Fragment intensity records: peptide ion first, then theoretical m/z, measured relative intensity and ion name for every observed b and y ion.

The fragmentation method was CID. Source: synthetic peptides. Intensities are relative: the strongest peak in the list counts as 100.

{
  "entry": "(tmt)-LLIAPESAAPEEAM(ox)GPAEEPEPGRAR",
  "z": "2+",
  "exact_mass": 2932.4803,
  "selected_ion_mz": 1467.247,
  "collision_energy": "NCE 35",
  "mz_values": [556.331, 569.422, 640.460, 782.427, 866.555, 911.469, 1095.661, 1321.756],
  "intensity_values": [67, 33, 67, 100, 33, 67, 67, 33],
  "label": ["y5", "b3", "b4", "y7", "b6", "y8", "b9", "b11"]
}

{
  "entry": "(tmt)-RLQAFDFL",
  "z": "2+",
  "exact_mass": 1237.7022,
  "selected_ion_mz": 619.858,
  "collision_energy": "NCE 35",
  "mz_values": [279.170, 349.729, 423.263, 480.777, 554.311, 627.414, 845.519, 960.546],
  "intensity_values": [1, 1, 2, 100, 12, 1, 1, 3],
  "label": ["y2", "b4++", "b5++", "b6++", "b7++", "b3", "b5", "b6"]
}

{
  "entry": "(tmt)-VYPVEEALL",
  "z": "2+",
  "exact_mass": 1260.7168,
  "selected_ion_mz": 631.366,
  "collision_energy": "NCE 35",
  "mz_values": [245.186, 574.308, 688.423, 946.508, 1017.545],
  "intensity_values": [11, 22, 11, 11, 100],
  "label": ["y2", "y5", "b4", "b6", "b7"]
}

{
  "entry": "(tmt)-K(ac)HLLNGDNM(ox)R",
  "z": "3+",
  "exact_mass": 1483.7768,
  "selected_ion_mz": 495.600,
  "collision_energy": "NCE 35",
  "mz_values": [175.119, 269.171, 325.713, 361.648, 382.255, 400.276, 418.190, 436.197, 439.276, 467.787, 474.732, 525.301, 537.335, 543.261, 551.224, 582.322, 608.246, 650.419, 655.840, 722.289, 763.503, 835.373],
  "intensity_values": [1, 16, 62, 3, 32, 4, 2, 8, 22, 4, 100, 9, 40, 1, 2, 2, 14, 11, 2, 41, 2, 11],
  "label": ["y1", "b2++", "b3++", "y6++", "b4++", "b1", "y7++", "y3", "b5++", "b6++", "y8++", "b7++", "b2", "y9++", "y4", "b8++", "y5", "b3", "b9++", "y6", "b4", "y7"]
}

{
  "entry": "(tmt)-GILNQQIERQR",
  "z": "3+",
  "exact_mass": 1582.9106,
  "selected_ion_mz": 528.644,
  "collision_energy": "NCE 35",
  "mz_values": [175.119, 230.143, 287.192, 294.664, 303.178, 351.206, 400.276, 415.236, 459.279, 479.265, 513.360, 536.286, 588.321, 592.828, 627.403, 641.377, 649.370, 701.405, 705.407, 755.461, 883.520, 996.604, 1125.646],
  "intensity_values": [21, 82, 10, 3, 21, 5, 95, 8, 26, 5, 100, 5, 8, 10, 62, 54, 13, 8, 46, 21, 21, 3, 26],
  "label": ["y1", "y3++", "b1", "y4++", "y2", "y5++", "b2", "y6++", "y3", "y7++", "b3", "y8++", "y4", "y9++", "b4", "b9++", "y10++", "y5", "b10++", "b5", "b6", "b7", "b8"]
}

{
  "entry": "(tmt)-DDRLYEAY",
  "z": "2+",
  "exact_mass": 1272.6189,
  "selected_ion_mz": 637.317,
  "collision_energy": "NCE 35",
  "mz_values": [182.081, 253.118, 345.197, 365.208, 446.740, 460.224, 511.261, 545.224, 546.780, 616.325, 729.409, 814.409, 892.473, 929.436, 1021.515, 1092.552],
  "intensity_values": [2, 4, 27, 6, 17, 31, 100, 2, 57, 8, 2, 31, 3, 36, 5, 4],
  "label": ["y1", "y2", "b1", "b4++", "b5++", "b2", "b6++", "y4", "b7++", "b3", "b4", "y6", "b5", "y7", "b6", "b7"]
}

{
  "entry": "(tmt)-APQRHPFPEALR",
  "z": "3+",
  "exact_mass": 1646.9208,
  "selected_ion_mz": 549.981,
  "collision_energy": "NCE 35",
  "mz_values": [175.119, 288.203, 293.171, 301.207, 341.714, 359.240, 366.706, 398.260, 410.243, 415.232, 458.769, 483.761, 488.283, 526.319, 532.304, 561.812, 580.830, 585.336, 645.351, 674.368, 680.870, 682.420, 732.404, 737.412, 819.479, 829.457, 966.516, 1063.600],
  "intensity_values": [14, 3, 3, 23, 52, 35, 4, 3, 27, 11, 4, 23, 5, 19, 56, 7, 5, 40, 100, 67, 79, 32, 8, 77, 5, 53, 23, 1],
  "label": ["y1", "y2", "y5++", "b1", "b4++", "y3", "y6++", "b2", "b5++", "y7++", "b6++", "y8++", "y4", "b3", "b7++", "y9++", "b8++", "y5", "b9++", "y11++", "b10++", "b4", "y6", "b11++", "b5", "y7", "y8", "b7"]
}

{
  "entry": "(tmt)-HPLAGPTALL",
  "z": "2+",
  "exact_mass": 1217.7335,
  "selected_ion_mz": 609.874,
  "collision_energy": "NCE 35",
  "mz_values": [245.186, 353.216, 367.229, 401.742, 452.266, 487.785, 514.324, 544.327, 571.345, 577.366, 642.382, 648.403, 705.424, 852.519, 903.525, 974.562],
  "intensity_values": [1, 2, 10, 1, 15, 100, 3, 100, 7, 14, 4, 17, 8, 10, 2, 5],
  "label": ["y2", "b5++", "b1", "b6++", "b7++", "b8++", "y5", "b9++", "y6", "b3", "y7", "b4", "b5", "y9", "b7", "b8"]
}

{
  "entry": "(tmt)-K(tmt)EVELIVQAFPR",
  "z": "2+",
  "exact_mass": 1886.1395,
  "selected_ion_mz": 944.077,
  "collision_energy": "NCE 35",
  "mz_values": [272.172, 359.206, 419.240, 490.277, 586.345, 587.428, 618.336, 635.413, 699.442, 716.471, 717.404, 734.961, 808.495, 815.539, 830.488, 857.021, 943.572, 1057.666, 1072.615, 1170.750, 1171.683, 1269.818, 1300.726, 1397.877, 1468.914, 1615.982, 1713.035],
  "intensity_values": [4, 2, 6, 10, 94, 41, 13, 64, 100, 52, 35, 60, 9, 28, 29, 17, 1, 41, 30, 45, 68, 31, 54, 20, 19, 16, 12],
  "label": ["y2", "y6++", "y3", "y4", "y10++", "b1", "y5", "b7++", "b8++", "b2", "y6", "b9++", "b10++", "b3", "y7", "b11++", "y8", "b5", "y9", "b6", "y10", "b7", "y11", "b8", "b9", "b10", "b11"]
}

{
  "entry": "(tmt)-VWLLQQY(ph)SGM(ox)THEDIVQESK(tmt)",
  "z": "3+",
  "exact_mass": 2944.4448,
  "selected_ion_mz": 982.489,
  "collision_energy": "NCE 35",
  "mz_values": [329.239, 376.276, 463.308, 515.318, 592.350, 628.402, 657.349, 707.872, 720.409, 741.486, 781.390, 809.901, 819.477, 853.417, 869.545, 885.418, 932.561, 949.939, 974.932, 997.603, 1007.453, 1038.961, 1047.588, 1063.995, 1102.990, 1113.529, 1159.532, 1176.631, 1177.558, 1240.633, 1242.079, 1285.595, 1309.114, 1313.690, 1327.665, 1384.686],
  "intensity_values": [2, 6, 5, 5, 4, 4, 3, 2, 12, 6, 1, 3, 12, 8, 7, 3, 16, 100, 3, 2, 9, 1, 6, 8, 3, 9, 3, 5, 5, 3, 4, 2, 5, 3, 1, 2],
  "label": ["b1", "y1", "y2", "b2", "y3", "b3", "y9++", "y10++", "y4", "b4", "y11++", "y12++", "y5", "y13++", "b5", "b12++", "y6", "b13++", "y14++", "b6", "b14++", "y15++", "y7", "b15++", "y16++", "b16++", "y17++", "y8", "b17++", "b7", "b18++", "b19++", "y19++", "y9", "b8", "b9"]
}

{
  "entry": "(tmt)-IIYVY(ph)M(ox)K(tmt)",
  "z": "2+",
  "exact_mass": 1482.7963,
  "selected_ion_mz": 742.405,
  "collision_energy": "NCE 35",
  "mz_values": [343.254, 376.276, 433.208, 456.338, 523.311, 571.282, 619.402, 718.470, 766.341, 865.409, 961.500, 1028.473, 1108.535, 1141.557],
  "intensity_values": [83, 43, 2, 100, 8, 5, 56, 34, 26, 34, 15, 92, 14, 57],
  "label": ["b1", "y1", "y4++", "b2", "y2", "y6++", "b3", "b4", "y3", "y4", "b5", "y5", "b6", "y6"]
}

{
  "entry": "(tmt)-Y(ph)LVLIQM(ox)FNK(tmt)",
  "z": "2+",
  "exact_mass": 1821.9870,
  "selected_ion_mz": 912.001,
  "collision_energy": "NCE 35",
  "mz_values": [376.276, 473.200, 490.319, 586.284, 637.387, 685.352, 784.422, 798.436, 912.481, 1025.565, 1039.579, 1138.649, 1186.615, 1237.718, 1333.683, 1350.802, 1447.726],
  "intensity_values": [21, 20, 12, 22, 19, 58, 18, 100, 2, 29, 27, 33, 6, 10, 8, 10, 9],
  "label": ["y1", "b1", "y2", "b2", "y3", "b3", "y4", "b4", "y5", "y6", "b6", "y7", "b7", "y8", "b8", "y9", "b9"]
}

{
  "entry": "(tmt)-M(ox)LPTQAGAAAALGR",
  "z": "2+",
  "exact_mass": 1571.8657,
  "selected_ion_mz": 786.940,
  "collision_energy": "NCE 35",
  "mz_values": [377.206, 490.290, 1083.591, 1196.675],
  "intensity_values": [33, 33, 100, 33],
  "label": ["b1", "b2", "y12", "y13"]
}

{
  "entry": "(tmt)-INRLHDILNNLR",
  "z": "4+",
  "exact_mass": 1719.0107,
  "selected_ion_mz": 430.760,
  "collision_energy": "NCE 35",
  "mz_values": [175.119, 201.627, 288.519, 307.203, 363.745, 364.556, 402.246, 440.265, 478.279, 489.788, 516.289, 546.330, 602.872, 613.398, 629.373, 659.893, 716.915, 742.457],
  "intensity_values": [1, 1, 5, 1, 1, 31, 26, 17, 6, 71, 42, 100, 11, 2, 16, 2, 1, 1],
  "label": ["y1", "y3++", "b5+++", "b3++", "b4++", "b7+++", "y3", "b9+++", "b10+++", "b6++", "y4", "b7++", "b8++", "b3", "y5", "b9++", "b10++", "y6"]
}